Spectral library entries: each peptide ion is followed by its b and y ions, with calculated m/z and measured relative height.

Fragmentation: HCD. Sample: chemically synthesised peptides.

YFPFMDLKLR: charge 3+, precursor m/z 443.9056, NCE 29
<pre>
175.119  12% y1+
265.195  24% y4++
288.203  14% y2+
311.139  12% b2+
322.708  3% y5++
388.228  8% y6++
416.298  18% y3+
461.763  33% y7++
510.289  100% y8++
529.382  30% y4+
583.823  6% y9++
644.409  42% y5+
775.449  100% y6+
922.518  66% y7+
</pre>

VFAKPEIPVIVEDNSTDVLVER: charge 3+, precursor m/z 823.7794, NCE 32
<pre>
175.119  23% y1+
247.144  18% b2+
304.162  27% y2+
393.231  4% b7++
403.230  23% y3+
441.758  47% b8++
446.276  4% b4+
491.292  16% b9++
516.314  31% y4+
547.834  10% b10++
615.382  47% y5+
672.372  4% b6+
730.409  37% y6+
785.456  57% b7+
831.457  31% y7+
918.489  43% y8+
981.577  100% b9+
1032.532  25% y9+
1094.661  39% b10+
1147.559  49% y10+
1276.602  51% y11+
1375.670  30% y12+
1437.799  4% b13+
1488.754  7% y13+
</pre>

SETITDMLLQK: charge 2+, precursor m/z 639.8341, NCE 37
<pre>
147.113  17% y1+
217.082  100% b2+
275.171  28% y2+
318.130  40% b3+
388.255  36% y3+
431.214  6% b4+
501.340  16% y4+
632.380  25% y5+
747.407  18% y6+
848.455  62% y7+
961.539  14% y8+
1062.586  12% y9+
</pre>